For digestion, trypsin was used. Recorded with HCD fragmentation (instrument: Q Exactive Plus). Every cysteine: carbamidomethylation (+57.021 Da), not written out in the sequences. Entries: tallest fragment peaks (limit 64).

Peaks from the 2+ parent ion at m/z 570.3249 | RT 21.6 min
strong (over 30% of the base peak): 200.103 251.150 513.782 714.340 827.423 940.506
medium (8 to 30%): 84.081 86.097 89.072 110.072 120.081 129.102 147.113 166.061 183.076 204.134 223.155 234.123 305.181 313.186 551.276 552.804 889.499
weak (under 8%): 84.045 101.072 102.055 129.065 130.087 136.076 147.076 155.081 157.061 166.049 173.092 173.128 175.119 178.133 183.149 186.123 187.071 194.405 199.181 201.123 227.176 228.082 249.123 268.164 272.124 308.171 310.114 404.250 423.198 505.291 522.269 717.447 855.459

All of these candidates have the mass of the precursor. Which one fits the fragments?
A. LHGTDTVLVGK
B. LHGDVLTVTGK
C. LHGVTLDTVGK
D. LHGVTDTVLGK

Option B: LHGDVLTVTGK. In terms of matched b and y ions, the counts are 6 for A, 11 for B, 7 for C and 6 for D.

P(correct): 0.99
Ions assigned: y1+ (147.113), y2+ (204.134), y3+ (305.181), y4+ (404.250), y7+ (717.447), y9+ (889.499), y10++ (513.782), b2+ (251.150), b3+ (308.171), b4+ (423.198), b5+ (522.269), y1-H2O+ (129.102), y1-NH3+ (130.087), y2-H2O+ (186.123), a2+ (223.155), internal GDV (272.124), internal HGD (310.114), imm. K-NH3 (84.081), imm. L/I (86.097), imm. H (110.072)
Another precursor seems to contribute: AQILYSTTSR (2+), giving y1+ (175.119), b2+ (200.103), b3+ (313.186), y5+ (551.276), y6+ (714.340), y7+ (827.423), y8+ (940.506)